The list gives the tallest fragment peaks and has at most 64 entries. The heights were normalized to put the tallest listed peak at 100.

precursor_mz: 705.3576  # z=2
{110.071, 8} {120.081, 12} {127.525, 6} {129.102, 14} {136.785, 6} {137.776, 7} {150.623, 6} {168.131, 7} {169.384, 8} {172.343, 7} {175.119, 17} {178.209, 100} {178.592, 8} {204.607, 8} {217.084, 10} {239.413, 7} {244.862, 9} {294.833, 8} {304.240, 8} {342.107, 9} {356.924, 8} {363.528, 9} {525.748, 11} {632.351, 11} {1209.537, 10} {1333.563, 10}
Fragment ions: no ion series assigned
Candidate sequences: no confident match

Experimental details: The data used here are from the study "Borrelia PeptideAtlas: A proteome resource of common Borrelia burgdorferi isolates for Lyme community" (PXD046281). The origin of the sample is Borreliella burgdorferi. Sample conditions: run type: fraction series; strain: B31-5A4; extract: total proteome, high pH reversed-phase fractionation; fraction: fraction 10.